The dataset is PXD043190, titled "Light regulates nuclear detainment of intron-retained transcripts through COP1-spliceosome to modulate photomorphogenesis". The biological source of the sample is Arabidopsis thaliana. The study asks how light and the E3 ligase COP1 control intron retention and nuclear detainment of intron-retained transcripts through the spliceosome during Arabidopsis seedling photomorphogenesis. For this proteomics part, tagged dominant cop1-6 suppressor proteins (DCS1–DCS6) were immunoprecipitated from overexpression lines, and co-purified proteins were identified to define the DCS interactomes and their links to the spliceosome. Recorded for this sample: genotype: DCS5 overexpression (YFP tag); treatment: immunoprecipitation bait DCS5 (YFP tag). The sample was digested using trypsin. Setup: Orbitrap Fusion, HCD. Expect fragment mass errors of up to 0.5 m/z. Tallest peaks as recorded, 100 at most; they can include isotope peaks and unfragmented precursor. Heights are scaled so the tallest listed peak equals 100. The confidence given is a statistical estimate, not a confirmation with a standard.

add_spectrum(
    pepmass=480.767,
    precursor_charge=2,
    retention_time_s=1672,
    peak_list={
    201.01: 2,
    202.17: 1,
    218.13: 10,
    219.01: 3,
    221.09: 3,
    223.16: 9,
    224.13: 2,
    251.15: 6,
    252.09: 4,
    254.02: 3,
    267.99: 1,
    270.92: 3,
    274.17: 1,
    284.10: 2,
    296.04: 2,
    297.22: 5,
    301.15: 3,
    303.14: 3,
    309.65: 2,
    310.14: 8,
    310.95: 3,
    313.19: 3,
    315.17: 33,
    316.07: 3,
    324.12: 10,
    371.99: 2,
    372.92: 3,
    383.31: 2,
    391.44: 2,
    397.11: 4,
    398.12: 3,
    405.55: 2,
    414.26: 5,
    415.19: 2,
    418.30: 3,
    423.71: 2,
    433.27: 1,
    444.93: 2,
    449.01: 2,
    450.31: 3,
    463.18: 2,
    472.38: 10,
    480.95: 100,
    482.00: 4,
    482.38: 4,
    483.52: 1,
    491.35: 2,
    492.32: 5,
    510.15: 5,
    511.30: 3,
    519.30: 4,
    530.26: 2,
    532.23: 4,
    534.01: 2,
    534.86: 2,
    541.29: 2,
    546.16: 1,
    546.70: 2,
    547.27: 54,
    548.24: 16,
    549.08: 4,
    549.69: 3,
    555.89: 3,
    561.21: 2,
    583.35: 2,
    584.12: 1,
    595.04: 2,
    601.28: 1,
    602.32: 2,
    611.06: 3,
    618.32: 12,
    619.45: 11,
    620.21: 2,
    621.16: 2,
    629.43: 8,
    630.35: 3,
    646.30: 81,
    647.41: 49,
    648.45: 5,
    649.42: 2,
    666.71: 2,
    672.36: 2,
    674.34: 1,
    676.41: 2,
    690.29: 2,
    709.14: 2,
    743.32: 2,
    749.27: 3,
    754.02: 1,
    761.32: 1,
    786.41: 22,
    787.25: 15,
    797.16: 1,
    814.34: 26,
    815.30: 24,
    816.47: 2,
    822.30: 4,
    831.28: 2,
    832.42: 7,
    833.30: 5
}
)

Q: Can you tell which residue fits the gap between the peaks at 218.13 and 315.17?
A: The spacing of 97.04 matches proline (P), whose residue mass is 97.05.

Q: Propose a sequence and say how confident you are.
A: NRFEVPAK
Confidence: 99%
Close rivals: none close

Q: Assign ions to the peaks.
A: y2 at 218.13 | b2-NH3 at 254.02 | y3-H2O at 297.22 | y3 at 315.17 | y4 at 414.26 | y4 isotope at 415.19 | b3 at 418.30 | b4-NH3 at 530.26 | b4 at 547.27 | b4 isotope at 548.24 | a5 at 618.32 | b5 at 646.30 | y6-H2O at 672.36 | y6 at 690.29 | b6 at 743.32 | a7 at 786.41 | b7 at 814.34

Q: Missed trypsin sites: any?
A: 1, located after R2.

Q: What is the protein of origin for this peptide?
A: 1,4-alpha-glucan-branching enzyme 3, chloroplastic/amyloplastic (SBE3, D2WL32), residues 230 to 237; the same sequence is also encoded elsewhere (other genes: 3).

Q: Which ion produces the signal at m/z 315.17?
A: Assignment for m/z 315.17: y3, i.e. the last 3 residues (PAK), charge 1+.

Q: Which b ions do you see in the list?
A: b3, b4, b5, b6 and b7.